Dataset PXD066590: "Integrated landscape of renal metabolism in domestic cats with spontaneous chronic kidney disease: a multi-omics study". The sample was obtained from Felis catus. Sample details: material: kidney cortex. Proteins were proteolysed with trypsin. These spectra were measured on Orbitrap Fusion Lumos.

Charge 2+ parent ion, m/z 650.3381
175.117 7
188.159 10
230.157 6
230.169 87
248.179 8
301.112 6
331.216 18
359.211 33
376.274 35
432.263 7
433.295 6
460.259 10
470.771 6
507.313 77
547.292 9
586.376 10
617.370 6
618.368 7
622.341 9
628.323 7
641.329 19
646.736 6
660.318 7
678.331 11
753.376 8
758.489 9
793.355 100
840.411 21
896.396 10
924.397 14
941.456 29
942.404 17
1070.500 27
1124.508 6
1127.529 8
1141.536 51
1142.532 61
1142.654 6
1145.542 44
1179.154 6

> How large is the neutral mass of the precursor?
Multiplying (m/z − 1.00728) by 2 gives a neutral mass of 1298.662 Da.

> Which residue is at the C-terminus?
K, that is, lysine.

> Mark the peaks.
376.27 (y1 +K[+229.1629]) | 507.31 (y2 +M) | 622.34 (y3 +D) | 753.38 (y4 +M) | 840.41 (y5 +S) | 941.46 (y6 +T) | 359.21 (b1 +[+229.1629]-E) | 460.26 (b2 +T) | 547.29 (b3 +S) | 678.33 (b4 +M) | 793.36 (b5 +D) | 924.40 (b6 +M) | 660.32 (b4-H2O) | 331.22 (a1) | 432.26 (a2) | 896.40 (a6) | 641.33 (precursor-H2O 2+) | 230.17 (tag ion)

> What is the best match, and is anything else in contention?
[+229.1629]-ETSMDMK[+229.1629] - secure, 99%

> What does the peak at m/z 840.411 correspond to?
m/z 840.411 is y5: the last 5 residues (SMDMK), charge 1+.

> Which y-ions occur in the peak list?
y1, y2, y3, y4, y5 and y6.